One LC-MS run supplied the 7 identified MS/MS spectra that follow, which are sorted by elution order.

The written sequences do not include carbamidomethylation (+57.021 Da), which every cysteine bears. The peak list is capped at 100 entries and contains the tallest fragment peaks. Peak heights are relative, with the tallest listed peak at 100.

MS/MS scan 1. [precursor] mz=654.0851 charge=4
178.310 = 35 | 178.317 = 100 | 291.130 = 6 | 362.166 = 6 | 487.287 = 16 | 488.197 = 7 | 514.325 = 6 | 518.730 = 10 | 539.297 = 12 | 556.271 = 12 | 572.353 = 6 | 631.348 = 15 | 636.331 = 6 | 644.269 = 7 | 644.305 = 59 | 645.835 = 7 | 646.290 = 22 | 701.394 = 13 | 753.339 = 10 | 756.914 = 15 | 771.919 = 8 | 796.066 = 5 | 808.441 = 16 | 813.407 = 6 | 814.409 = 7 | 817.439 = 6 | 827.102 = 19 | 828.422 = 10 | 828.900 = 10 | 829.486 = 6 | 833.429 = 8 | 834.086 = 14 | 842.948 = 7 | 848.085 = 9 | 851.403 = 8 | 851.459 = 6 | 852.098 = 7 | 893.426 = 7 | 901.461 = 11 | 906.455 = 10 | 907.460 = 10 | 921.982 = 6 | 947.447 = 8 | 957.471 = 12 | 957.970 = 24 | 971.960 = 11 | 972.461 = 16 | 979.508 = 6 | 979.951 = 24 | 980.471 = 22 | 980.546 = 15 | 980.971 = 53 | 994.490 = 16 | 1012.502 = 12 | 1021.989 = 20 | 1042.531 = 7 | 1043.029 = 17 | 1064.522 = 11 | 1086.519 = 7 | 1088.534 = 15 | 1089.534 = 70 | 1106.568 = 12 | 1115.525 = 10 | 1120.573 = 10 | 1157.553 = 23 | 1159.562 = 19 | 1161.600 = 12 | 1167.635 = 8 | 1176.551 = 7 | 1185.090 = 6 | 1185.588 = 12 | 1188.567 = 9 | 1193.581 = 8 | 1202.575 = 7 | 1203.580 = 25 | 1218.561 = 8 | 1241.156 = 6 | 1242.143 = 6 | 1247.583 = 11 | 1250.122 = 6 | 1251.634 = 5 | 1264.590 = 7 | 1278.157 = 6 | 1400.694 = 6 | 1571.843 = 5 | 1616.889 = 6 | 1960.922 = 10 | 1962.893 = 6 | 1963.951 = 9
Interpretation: NLEIDPNAQCVKQEEKEQIKSL [good]
Fragment annotation: 487.287 = c4, 572.353 = z5, 701.394 = z6, 796.066 = y20^3, 813.407 = c7, 828.422 = z21^3, 828.900 = c14^2, 829.486 = z7, 893.426 = c15^2, 901.461 = z15^2, 957.471 = c16^2, 957.970 = y16-NH3^2, 1012.502 = c9, 1021.989 = c17^2, 1064.522 = z18^2, 1185.090 = y20-NH3^2, 1185.588 = z20^2

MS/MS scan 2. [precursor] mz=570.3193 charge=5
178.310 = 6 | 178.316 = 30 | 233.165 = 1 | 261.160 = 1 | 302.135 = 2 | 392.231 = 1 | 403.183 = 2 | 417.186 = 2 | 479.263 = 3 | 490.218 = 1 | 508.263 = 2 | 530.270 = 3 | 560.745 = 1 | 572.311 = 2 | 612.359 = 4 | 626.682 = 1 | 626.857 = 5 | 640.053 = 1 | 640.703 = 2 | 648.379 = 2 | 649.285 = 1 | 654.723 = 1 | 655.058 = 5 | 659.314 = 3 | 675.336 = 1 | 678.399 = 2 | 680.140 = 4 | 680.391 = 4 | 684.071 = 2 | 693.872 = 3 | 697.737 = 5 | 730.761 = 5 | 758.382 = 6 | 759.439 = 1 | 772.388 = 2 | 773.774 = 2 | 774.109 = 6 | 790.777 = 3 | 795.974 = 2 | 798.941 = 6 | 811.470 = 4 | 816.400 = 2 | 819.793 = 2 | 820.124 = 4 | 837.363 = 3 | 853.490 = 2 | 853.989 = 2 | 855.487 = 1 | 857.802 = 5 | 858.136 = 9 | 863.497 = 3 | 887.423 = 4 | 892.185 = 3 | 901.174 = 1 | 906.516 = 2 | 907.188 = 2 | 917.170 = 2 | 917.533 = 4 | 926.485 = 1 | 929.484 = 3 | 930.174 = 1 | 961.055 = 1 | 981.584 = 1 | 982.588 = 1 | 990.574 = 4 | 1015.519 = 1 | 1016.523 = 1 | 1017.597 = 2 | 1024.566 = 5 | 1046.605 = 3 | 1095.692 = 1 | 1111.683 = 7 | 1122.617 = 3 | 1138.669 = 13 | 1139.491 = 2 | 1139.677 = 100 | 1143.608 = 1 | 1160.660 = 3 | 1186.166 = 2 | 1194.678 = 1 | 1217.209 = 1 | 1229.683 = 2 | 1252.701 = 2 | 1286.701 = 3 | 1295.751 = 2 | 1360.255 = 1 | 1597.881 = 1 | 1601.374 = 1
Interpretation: IFNSEAHLLPILPKDKKEVEIREE [firm]
Fragment annotation: 233.165 = a2, 261.160 = b2, 392.231 = c3, 417.186 = z3, 479.263 = c4, 508.263 = z8^2, 530.270 = z4, 572.311 = z9^2, 626.857 = c11^2, 640.703 = z16^3, 654.723 = c17^3, 659.314 = z5, 675.336 = y5, 678.399 = z17^3, 693.872 = z11^2, 697.737 = c18^3, 730.761 = c19^3, 758.382 = z6, 773.774 = c20^3, 790.777 = z20^3, 795.974 = c14^2, 798.941 = z13^2, 811.470 = c21^3, 816.400 = c7, 819.793 = z21^3, 820.124 = z21^3 isotope, 853.490 = c15^2, 853.989 = c15^2 isotope, 855.487 = z14^2, 857.802 = z22^3, 858.136 = z22^3 isotope, 863.497 = y14^2, 887.423 = z7, 906.516 = c23^3, 917.533 = c16^2, 929.484 = c8, 981.584 = c17^2, 1015.519 = z8, 1016.523 = z8+H, 1143.608 = z9, 1252.701 = c11, 1597.881 = z13+H

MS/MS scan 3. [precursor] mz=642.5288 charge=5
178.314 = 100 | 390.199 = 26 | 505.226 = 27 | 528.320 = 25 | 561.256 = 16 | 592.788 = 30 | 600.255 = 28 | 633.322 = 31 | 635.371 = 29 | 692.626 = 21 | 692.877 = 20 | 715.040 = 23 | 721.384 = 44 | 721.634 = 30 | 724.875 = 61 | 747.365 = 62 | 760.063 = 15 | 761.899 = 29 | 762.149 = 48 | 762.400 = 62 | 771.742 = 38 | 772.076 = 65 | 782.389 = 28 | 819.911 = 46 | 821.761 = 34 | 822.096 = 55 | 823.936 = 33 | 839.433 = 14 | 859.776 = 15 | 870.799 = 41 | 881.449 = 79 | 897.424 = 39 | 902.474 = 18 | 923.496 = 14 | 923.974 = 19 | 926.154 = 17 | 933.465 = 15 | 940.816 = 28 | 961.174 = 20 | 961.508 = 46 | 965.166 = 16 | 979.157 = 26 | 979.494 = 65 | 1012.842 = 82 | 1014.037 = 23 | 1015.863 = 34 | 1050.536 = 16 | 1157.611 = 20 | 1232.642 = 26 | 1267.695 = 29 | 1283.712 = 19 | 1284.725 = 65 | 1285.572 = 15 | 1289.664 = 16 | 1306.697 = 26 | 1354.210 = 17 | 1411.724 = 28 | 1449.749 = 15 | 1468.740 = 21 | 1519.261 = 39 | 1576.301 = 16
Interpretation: VGTDDKNSVNHVIHIDQPRLGLPSRDYY [firm]
Fragment annotation: 390.199 = c4, 505.226 = c5, 592.788 = c11^2, 600.255 = z4, 633.322 = c6, 715.040 = c19^3, 724.875 = z12^2, 747.365 = c7, 771.742 = c21^3, 772.076 = c21^3 isotope, 782.389 = z13^2, 821.761 = z21^3, 822.096 = z21^3 isotope, 823.936 = c15^2, 859.776 = z22^3, 870.799 = c24^3, 881.449 = c16^2, 897.424 = z7, 902.474 = z23^3, 933.465 = c9, 940.816 = z24^3, 961.174 = c26^3, 961.508 = c26^3 isotope, 979.157 = z25^3, 979.494 = z25^3 isotope, 1012.842 = z26^3, 1449.749 = z12+H

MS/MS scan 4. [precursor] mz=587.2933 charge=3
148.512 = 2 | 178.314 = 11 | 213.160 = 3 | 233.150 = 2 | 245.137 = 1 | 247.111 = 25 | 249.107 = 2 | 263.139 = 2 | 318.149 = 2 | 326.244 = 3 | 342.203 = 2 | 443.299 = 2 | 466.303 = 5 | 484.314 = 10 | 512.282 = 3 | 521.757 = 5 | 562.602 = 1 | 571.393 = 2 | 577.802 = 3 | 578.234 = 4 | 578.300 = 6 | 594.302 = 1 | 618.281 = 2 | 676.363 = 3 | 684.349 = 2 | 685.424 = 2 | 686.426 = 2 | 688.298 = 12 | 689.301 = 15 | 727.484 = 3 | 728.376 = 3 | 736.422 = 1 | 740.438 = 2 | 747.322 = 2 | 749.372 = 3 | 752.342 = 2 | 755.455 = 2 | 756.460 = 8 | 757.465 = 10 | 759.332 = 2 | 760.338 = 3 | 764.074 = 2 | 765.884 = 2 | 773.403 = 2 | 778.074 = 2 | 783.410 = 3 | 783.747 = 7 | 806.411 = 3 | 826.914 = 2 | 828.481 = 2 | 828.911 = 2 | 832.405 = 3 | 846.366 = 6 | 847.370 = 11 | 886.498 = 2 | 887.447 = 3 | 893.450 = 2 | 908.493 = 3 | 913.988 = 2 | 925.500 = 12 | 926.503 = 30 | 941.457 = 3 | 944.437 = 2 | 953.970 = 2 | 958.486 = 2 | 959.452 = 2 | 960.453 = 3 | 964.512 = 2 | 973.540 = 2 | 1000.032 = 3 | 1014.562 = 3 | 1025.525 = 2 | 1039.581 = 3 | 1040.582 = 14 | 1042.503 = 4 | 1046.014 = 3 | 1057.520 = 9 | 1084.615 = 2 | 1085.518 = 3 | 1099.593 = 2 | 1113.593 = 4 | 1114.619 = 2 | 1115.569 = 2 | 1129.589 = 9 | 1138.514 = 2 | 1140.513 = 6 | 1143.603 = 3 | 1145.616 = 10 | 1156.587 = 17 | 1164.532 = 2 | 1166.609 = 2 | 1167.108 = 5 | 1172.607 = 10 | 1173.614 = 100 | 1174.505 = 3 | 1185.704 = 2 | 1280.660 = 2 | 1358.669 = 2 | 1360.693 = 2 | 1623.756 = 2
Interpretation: SLADKGSLPAGEHSFPF [good]
Fragment annotation: 263.139 = y2, 618.281 = z5, 676.363 = c7, 684.349 = c14^2, 747.322 = z6, 749.372 = b15^2, 806.411 = c16^2, 828.911 = z16^2, 886.498 = c9, 1014.562 = c11, 1085.518 = z10, 1143.603 = c12, 1280.660 = c13, 1358.669 = z13+H

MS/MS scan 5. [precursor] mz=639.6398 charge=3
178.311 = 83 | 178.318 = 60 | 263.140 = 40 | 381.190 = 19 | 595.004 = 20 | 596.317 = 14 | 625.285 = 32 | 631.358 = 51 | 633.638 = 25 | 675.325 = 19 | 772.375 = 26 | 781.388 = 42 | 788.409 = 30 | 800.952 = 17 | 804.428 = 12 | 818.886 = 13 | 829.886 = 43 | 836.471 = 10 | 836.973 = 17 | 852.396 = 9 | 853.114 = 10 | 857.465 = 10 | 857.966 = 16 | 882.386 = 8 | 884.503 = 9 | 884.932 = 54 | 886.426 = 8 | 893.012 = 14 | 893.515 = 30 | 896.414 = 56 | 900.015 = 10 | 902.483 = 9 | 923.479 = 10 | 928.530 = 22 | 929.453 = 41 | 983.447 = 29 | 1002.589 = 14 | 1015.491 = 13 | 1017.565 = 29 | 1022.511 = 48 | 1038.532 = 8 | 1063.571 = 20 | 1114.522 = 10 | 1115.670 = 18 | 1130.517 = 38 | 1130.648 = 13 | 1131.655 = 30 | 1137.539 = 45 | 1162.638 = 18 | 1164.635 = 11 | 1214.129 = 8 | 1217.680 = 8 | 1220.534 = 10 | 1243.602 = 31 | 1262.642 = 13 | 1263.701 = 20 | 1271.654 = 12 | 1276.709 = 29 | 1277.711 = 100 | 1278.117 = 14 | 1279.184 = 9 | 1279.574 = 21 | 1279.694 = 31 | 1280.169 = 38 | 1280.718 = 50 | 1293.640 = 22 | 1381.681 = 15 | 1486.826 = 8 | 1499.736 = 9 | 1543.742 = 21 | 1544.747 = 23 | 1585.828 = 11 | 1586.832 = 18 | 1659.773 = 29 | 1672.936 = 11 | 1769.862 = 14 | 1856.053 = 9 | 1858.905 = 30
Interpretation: EIDYSRDSFLKDGQPF [firm]
Fragment annotation: 263.140 = y2, 625.285 = c5, 633.638 = p-H2O^3, 675.325 = z6, 772.375 = c13^2, 781.388 = c6, 788.409 = z7, 804.428 = y7, 818.886 = b14-H2O^2, 829.886 = z14^2, 884.932 = c15^2, 886.426 = z15^2, 896.414 = c7, 983.447 = c8, 1022.511 = z9, 1038.532 = y9, 1130.517 = c9, 1137.539 = z10, 1243.602 = c10, 1293.640 = z11, 1381.681 = z12+H, 1543.742 = c13, 1544.747 = z13+H, 1659.773 = z14+H, 1769.862 = y15-H2O

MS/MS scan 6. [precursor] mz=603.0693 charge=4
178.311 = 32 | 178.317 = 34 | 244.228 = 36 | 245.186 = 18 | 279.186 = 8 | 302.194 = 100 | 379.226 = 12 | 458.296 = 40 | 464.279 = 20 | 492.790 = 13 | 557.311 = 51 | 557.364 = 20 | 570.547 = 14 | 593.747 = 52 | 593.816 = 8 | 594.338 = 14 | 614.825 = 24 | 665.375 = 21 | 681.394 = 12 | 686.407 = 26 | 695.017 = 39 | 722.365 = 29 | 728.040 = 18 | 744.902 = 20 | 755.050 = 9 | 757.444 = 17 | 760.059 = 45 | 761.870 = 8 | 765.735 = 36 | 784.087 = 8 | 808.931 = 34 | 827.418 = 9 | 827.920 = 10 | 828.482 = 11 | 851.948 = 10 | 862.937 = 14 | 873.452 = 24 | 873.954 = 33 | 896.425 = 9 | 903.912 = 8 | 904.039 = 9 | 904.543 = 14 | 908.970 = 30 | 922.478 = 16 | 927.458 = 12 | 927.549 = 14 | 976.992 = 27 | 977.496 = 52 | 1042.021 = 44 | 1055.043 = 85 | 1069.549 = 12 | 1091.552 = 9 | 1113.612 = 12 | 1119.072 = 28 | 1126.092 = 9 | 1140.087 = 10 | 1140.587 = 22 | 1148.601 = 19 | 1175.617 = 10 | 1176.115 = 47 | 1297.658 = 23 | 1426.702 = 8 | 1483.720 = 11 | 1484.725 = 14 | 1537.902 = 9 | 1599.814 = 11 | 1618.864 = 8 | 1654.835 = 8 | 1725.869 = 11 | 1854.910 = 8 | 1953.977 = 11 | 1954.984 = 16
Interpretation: RQRVEAAVGEDLFQEAHEVIL [firm]
Fragment annotation: 245.186 = y2, 279.186 = c4^2, 302.194 = c2, 379.226 = c6^2, 458.296 = c3, 464.279 = c8^2, 492.790 = c9^2, 557.311 = c10^2, 557.364 = c4, 594.338 = z5, 614.825 = c11^2, 665.375 = z6, 681.394 = y6, 686.407 = c5, 695.017 = c18^3, 722.365 = b19^3, 728.040 = c19^3, 744.902 = c13^2, 757.444 = c6, 760.059 = b20^3, 765.735 = c20^3, 808.931 = c14^2, 827.418 = z15^2, 827.920 = z15^2 isotope, 828.482 = c7, 862.937 = z16^2, 873.452 = c15^2, 873.954 = c15^2 isotope, 908.970 = c16^2, 922.478 = z8, 927.458 = z17^2, 927.549 = c8, 976.992 = z18^2, 977.496 = c17^2, 1042.021 = c18^2, 1055.043 = z19^2, 1069.549 = z9, 1091.552 = c19^2, 1113.612 = c10, 1119.072 = z20^2, 1297.658 = z11, 1426.702 = z12, 1483.720 = z13, 1484.725 = z13+H, 1599.814 = b14, 1654.835 = z15+H, 1725.869 = z16+H, 1854.910 = z17+H, 1953.977 = c17, 1954.984 = c17 isotope

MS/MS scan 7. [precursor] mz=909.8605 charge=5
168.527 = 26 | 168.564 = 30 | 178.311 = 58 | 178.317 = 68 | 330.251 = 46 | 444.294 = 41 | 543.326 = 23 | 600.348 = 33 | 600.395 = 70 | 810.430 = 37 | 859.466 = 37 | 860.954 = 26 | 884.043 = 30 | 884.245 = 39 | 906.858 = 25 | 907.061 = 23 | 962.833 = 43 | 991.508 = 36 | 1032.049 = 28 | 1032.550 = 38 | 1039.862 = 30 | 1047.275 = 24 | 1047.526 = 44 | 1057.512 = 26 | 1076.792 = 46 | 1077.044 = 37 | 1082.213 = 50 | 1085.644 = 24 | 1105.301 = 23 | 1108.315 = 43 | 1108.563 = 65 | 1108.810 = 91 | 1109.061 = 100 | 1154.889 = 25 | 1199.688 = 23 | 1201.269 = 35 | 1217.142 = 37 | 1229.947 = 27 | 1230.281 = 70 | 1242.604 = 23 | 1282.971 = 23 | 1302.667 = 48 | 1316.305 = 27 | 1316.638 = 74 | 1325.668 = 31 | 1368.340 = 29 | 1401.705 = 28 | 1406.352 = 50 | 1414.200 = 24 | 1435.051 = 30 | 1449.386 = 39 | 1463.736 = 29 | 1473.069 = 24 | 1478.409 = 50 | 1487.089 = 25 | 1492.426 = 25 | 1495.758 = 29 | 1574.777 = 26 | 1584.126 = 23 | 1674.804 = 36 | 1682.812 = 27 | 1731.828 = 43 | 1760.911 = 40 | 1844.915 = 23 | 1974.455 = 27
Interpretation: IAKNRKDIENQYETQITQIEHEVSSSGQEVQSSAKEVTQL [good]
Fragment annotation: 330.251 = c3, 444.294 = c4, 543.326 = c9^2, 600.348 = c10^2, 600.395 = c5, 810.430 = c13^2, 859.466 = z8, 860.954 = c14^2, 991.508 = c25^3, 1032.049 = c17^2, 1032.550 = c17^2 isotope, 1057.512 = z20^2, 1082.213 = c28^3, 1085.644 = c9, 1199.688 = c10, 1217.142 = c20^2, 1229.947 = c32^3, 1230.281 = c32^3 isotope, 1242.604 = z23^2, 1302.667 = z12, 1316.305 = z35^3, 1316.638 = z35^3 isotope, 1368.340 = c36^3, 1406.352 = z37^3, 1435.051 = c38^3, 1574.777 = z15

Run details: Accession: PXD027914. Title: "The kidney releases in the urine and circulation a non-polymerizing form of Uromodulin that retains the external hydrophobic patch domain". Sample organism: Homo sapiens. Experimental condition: method: Orbitrap Fusion Lumos, chymotrypsin digest, EThcD. Proteolytic enzyme: chymotrypsin. Fragmentation | EThcD.